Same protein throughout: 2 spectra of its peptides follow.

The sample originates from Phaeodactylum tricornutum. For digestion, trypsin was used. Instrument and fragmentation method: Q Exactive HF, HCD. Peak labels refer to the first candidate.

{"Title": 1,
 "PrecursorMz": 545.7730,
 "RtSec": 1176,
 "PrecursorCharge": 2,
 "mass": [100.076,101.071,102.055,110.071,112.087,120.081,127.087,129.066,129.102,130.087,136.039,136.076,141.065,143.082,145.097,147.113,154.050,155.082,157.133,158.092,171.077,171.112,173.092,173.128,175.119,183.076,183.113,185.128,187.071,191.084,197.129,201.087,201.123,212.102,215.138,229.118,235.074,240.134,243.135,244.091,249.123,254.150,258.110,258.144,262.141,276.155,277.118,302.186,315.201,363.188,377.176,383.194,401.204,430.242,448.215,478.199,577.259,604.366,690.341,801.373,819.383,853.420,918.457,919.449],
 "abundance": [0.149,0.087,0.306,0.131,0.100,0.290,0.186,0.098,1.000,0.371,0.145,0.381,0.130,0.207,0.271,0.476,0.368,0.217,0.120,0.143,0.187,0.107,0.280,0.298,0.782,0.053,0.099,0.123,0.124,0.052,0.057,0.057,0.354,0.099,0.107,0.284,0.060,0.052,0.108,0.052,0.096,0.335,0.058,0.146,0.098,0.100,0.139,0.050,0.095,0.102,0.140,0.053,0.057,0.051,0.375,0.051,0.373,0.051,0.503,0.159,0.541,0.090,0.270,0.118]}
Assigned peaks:
m/z 175.119: y1
m/z 377.176: y3
m/z 448.215: y4
m/z 577.259: y5
m/z 690.341: y6
m/z 819.383: y7
m/z 918.457: y8
m/z 173.092: b2
m/z 401.204: b4
m/z 158.092: y1-17
m/z 801.373: y7-18
m/z 155.082: b2-18
m/z 254.150: b3-18
m/z 383.194: b4-18
m/z 145.097: a2
m/z 102.055: E immonium
m/z 112.087: R-17 immonium
Peptide call: ATVELEASDR (confidence 99%)

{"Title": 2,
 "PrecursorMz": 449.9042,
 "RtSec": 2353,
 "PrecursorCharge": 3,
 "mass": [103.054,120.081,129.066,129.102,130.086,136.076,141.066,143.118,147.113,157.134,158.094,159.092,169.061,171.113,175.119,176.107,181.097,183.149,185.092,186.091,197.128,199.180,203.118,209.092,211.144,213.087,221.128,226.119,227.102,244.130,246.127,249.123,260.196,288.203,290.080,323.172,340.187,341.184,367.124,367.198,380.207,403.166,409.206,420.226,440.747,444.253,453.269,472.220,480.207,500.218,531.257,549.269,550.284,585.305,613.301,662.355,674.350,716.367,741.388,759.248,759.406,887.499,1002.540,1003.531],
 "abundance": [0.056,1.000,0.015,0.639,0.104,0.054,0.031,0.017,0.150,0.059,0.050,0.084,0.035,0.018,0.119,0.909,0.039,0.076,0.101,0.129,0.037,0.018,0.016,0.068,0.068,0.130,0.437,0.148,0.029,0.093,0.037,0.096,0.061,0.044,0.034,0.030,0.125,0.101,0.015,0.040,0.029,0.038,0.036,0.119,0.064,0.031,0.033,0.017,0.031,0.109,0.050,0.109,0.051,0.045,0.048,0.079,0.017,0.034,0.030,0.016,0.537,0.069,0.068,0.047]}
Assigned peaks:
m/z 147.113: y1
m/z 260.196: y2
m/z 420.226: y3
m/z 549.269: y4
m/z 662.355: y5
m/z 759.406: y6
m/z 380.207: y6^2
m/z 887.499: y7
m/z 444.253: y7^2
m/z 367.198: y9^3
m/z 249.123: b2
m/z 129.102: y1-18
m/z 130.086: y1-17
m/z 531.257: y4-18
m/z 741.388: y6-18
m/z 221.128: a2
m/z 674.350: precursor^2
m/z 183.149: internal PL-28
m/z 185.092: internal PD-28
m/z 211.144: internal PL
m/z 213.087: internal PD
m/z 244.130: internal DK
m/z 290.080: internal EC(+57.02)
m/z 340.187: internal PLE
m/z 341.184: internal PDK
m/z 403.166: internal LEC(+57.02)
m/z 500.218: internal PLEC(+57.02)
m/z 613.301: internal PLEC(+57.02)L
m/z 120.081: F immonium
Peptide call: FTPDKPLEC(+57.02)LK (confidence 99%)

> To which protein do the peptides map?
sulfate adenylyltransferase (PHATRDRAFT_42282, B7GA44).

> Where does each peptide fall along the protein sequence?
ATVELEASDR (31-40), FTPDKPLECLK (117-127).

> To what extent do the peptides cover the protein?
5% (21 of 383 residues).